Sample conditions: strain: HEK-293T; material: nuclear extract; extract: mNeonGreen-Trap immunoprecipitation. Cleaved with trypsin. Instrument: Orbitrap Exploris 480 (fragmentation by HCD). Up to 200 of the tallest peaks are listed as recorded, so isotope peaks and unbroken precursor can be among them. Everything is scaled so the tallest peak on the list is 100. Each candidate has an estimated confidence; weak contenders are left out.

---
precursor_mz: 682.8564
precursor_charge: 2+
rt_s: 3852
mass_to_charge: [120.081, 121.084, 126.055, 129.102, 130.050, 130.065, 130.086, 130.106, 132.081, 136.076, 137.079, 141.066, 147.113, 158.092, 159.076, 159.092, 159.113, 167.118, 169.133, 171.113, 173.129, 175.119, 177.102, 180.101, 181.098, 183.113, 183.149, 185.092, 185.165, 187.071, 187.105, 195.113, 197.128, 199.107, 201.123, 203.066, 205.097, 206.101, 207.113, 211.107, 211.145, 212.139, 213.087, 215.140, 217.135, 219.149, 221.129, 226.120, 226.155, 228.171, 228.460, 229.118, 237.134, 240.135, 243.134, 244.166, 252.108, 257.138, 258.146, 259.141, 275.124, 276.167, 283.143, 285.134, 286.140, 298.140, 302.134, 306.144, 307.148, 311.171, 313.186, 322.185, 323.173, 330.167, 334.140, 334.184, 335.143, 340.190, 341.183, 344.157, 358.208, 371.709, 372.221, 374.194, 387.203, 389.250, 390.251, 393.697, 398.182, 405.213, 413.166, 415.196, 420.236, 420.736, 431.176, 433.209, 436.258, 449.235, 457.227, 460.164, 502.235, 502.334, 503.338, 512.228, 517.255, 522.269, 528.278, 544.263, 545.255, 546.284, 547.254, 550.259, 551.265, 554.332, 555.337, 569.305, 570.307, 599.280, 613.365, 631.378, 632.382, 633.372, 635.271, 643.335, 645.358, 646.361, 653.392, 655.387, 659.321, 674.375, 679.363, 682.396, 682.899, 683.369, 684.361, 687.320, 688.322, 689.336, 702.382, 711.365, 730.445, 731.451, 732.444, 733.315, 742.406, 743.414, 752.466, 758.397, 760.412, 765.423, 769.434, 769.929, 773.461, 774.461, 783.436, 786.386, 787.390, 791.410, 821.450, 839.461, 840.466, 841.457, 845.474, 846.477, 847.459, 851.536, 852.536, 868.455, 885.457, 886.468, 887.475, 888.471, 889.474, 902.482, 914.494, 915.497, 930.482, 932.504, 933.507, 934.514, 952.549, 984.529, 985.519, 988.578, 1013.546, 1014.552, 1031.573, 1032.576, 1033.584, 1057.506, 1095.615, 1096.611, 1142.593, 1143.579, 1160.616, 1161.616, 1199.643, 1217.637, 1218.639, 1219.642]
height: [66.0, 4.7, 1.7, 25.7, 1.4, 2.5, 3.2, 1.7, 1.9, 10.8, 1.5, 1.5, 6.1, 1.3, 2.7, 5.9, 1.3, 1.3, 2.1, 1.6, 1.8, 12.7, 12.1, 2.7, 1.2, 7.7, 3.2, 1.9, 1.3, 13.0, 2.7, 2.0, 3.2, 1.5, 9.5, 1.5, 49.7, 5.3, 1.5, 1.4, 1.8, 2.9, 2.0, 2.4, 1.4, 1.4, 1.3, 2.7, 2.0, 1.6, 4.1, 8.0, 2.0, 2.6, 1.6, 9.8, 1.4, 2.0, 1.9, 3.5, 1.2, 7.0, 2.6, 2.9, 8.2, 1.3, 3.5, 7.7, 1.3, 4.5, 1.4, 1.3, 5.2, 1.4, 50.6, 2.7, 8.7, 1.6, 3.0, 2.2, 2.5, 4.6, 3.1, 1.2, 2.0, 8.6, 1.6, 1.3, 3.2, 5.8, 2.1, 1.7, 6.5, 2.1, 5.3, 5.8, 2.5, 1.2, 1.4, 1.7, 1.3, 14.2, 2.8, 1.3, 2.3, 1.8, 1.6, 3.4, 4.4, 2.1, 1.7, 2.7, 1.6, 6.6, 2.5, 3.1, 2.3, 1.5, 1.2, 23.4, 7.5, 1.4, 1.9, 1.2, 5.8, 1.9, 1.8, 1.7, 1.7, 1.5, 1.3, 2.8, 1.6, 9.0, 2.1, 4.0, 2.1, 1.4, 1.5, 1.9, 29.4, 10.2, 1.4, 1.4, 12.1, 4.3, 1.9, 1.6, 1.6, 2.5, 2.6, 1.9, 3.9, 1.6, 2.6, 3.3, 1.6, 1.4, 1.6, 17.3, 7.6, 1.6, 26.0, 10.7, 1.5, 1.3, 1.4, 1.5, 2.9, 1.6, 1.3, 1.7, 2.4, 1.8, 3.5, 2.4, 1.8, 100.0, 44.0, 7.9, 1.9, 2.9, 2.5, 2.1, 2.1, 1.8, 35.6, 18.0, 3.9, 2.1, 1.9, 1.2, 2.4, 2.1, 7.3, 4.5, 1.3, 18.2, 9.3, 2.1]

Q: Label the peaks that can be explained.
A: F immonium at 120.081 | F immonium 13C at 121.084 | y(1)-NH3 at 158.092 | int(GE-CO) at 159.076 | y(1) at 175.119 | a(2) at 177.102 | int(GE) at 187.071 | int(IT-H2O) at 197.128 | int(EV-CO) at 201.123 | int(SD) at 203.066 | b(2) at 205.097 | b(2) 13C at 206.101 | int(EV-H2O) at 211.107 | int(IT) at 215.140 | int(EV) at 229.118 | int(EI) at 243.134 | y(2)-NH3 at 259.141 | y(2) at 276.167 | int(GEV) at 286.140 | int(VSD) at 302.134 | a(3) at 306.144 | a(3) 13C at 307.148 | b(3) at 334.140 | b(3) 13C at 335.143 | y(3)-NH3 at 372.221 | y(3) at 389.250 | y(3) 13C at 390.251 | a(4) at 405.213 | b(4)-H2O at 415.196 | int(EVSD) at 431.176 | b(4) at 433.209 | int(DVEI) at 457.227 | y(4) at 502.334 | y(4) 13C at 503.338 | y(5)-H2O at 613.365 | y(5) at 631.378 | y(5) 13C at 632.382 | b(6) at 635.271 | y(6) at 730.445 | y(6) 13C at 731.451 | y(7) at 845.474 | y(7) 13C at 846.477 | y(8)-H2O at 914.494 | y(8)-H2O 13C at 915.497 | y(8) at 932.504 | y(8) 13C at 933.507 | y(8) 13C2 at 934.514 | y(9) at 1031.573 | y(9) 13C at 1032.576 | y(9) 13C2 at 1033.584 | y(10)-NH3 at 1143.579 | y(10) at 1160.616 | y(10) 13C at 1161.616 | y(11) at 1217.637 | y(11) 13C at 1218.639 | y(11) 13C2 at 1219.642

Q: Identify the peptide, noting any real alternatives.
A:
- FGEVSDVEIITR, 0.99
Probably co-isolated: IM[Oxidation]HFPTWVDLKGEDSVPDTVHHVVVPVNPK (5+), giving y(1) at 147.113 | y(2) at 244.166 | y(3) at 358.208 | b(3) at 398.182 | b(4) at 545.255 | y(5) at 554.332 | y(7) at 752.466 | y(8) at 851.536